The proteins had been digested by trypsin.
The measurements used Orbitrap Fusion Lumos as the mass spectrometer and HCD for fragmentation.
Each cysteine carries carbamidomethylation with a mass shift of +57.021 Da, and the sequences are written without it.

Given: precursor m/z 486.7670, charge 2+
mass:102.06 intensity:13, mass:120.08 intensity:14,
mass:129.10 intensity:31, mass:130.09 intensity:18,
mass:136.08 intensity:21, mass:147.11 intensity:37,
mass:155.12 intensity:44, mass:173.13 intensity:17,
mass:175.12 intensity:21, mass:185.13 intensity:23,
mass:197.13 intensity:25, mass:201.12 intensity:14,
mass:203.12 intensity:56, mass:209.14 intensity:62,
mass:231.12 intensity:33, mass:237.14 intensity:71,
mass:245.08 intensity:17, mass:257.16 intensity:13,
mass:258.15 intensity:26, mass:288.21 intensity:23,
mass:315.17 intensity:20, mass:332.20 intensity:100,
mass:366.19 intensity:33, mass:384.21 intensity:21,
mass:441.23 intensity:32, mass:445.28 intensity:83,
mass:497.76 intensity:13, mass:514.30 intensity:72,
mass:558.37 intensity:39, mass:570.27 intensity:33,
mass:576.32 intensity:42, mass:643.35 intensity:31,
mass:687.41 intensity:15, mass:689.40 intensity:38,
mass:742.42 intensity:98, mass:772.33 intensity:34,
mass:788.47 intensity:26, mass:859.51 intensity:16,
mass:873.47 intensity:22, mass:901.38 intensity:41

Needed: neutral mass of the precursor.
The calculation (m/z − 1.00728) × 2 returns 971.519 Da.

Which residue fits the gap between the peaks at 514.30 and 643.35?
The residue mass of glutamate (E) is 129.04, which matches the gap of 129.05.

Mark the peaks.
102.06 [imm. E], 175.12 [y1], 203.12 [a2], 231.12 [b2], 288.21 [y2], 514.30 [y4], 643.35 [y5], 742.42 [y6]

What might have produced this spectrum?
{"VMVEPELR": "very high"}

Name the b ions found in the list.
b2.

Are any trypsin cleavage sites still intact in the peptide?
No missed cleavages.

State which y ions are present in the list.
y1, y2, y4, y5 and y6.

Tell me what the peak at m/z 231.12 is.
m/z 231.12 is due to b2, that is, the first 2 residues (VM), charge 1+.